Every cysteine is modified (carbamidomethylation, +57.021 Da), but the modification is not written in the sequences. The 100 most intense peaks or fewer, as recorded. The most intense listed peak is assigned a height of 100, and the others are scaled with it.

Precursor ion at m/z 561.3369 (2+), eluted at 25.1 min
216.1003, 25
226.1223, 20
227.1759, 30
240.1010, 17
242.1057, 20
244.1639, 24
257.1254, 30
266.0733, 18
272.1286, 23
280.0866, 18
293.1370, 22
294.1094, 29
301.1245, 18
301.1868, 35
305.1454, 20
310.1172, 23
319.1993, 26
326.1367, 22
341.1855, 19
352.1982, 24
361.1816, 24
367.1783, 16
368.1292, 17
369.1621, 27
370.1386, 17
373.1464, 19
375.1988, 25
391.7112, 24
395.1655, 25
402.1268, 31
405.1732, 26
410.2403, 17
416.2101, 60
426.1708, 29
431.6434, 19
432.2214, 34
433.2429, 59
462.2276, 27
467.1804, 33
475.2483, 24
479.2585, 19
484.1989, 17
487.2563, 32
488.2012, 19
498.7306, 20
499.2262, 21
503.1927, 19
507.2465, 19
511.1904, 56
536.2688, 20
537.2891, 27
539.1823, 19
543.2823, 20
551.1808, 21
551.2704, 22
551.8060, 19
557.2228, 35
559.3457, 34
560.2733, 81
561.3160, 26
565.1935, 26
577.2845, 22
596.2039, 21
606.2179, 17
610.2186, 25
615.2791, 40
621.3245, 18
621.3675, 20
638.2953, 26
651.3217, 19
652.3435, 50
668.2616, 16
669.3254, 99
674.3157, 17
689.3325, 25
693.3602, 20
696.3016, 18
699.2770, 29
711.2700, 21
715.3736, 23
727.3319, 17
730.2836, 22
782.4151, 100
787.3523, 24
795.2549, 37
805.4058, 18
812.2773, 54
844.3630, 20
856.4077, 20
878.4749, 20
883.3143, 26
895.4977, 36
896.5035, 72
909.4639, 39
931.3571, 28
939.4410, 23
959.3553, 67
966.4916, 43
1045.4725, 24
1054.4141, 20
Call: IILLGHSSGPK (0.90)
PTMs: none; Formula: C51H88N14O14; Theoretical neutral mass: 1120.6604 Da; Mass error: -1.1 ppm; Share of listed intensity explained: 15%; Bond coverage: 6 of 10; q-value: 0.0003
Fragment annotation: y2 244.1639, y3 301.1868, y5 475.2483, y7 669.3254, y8 782.4151, y8++ 391.7112, y9 895.4977, b2 227.1759, y7-H2O 651.3217, y9-NH3 878.4749

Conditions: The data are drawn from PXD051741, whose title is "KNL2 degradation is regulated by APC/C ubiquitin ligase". The sample originates from Arabidopsis thaliana. Recorded for this sample: extract: IgG bead affinity purification, in-gel tryptic digest. Protease: trypsin. These spectra were measured on maXis.